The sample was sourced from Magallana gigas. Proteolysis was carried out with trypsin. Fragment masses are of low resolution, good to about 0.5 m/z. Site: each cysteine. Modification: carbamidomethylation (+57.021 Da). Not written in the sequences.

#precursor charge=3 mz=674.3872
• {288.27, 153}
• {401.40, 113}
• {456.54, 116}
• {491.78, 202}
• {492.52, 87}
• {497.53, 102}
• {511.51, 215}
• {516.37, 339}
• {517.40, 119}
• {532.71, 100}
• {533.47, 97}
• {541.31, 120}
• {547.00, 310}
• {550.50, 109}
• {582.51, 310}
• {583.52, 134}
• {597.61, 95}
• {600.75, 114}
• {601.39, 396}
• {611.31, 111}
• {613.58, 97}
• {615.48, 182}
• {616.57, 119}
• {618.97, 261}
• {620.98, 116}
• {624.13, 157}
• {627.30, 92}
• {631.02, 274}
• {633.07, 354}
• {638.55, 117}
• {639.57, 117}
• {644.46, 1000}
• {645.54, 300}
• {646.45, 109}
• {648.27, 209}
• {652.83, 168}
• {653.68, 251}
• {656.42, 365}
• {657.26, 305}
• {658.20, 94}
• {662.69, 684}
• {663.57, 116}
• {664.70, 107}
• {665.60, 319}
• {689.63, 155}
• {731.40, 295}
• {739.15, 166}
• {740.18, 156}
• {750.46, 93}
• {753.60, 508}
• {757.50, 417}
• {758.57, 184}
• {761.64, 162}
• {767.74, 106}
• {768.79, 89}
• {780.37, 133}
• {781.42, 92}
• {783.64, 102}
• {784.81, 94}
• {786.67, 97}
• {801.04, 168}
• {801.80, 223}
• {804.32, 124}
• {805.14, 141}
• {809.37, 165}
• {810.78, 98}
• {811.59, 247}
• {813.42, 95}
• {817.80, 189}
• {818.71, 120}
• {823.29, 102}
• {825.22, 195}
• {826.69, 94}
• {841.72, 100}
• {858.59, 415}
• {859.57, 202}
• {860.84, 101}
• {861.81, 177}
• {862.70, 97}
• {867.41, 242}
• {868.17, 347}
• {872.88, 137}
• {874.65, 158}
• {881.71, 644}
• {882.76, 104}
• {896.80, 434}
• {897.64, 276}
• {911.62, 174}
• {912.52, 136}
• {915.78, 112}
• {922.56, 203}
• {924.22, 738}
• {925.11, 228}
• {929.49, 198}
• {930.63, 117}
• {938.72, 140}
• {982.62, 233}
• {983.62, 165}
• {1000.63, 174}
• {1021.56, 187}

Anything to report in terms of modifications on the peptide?
No, none to report.

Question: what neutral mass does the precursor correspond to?
Using (m/z − 1.00728) × 3, the mass is 2020.140 Da.

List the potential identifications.
LKQEYFLVAATLQDILR
ID confidence: very high

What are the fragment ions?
[(288.27, "y(2)"), (401.40, "y(3)"), (511.51, "b(8)²⁺"), (516.37, "y(4)"), (517.40, "y(4) M+1"), (547.00, "b(9)²⁺"), (550.50, "y(10)²⁺"), (582.51, "b(10)²⁺"), (633.07, "b(11)²⁺"), (644.46, "y(5)"), (645.54, "y(5) M+1"), (689.63, "b(12)²⁺"), (753.60, "b(13)²⁺"), (757.50, "y(6)"), (758.57, "y(6) M+1"), (826.69, "y(14)²⁺"), (858.59, "y(7)"), (859.57, "y(7) M+1"), (922.56, "b(7)"), (924.22, "b(16)²⁺"), (1000.63, "y(9)"), (1021.56, "b(8)")]

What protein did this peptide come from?
Alpha-1,4 glucan phosphorylase (A0A8W8I597), residues 296 to 312; number of other genes with the same peptide: 5.

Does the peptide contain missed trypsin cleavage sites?
Count: 1. Location: after K2.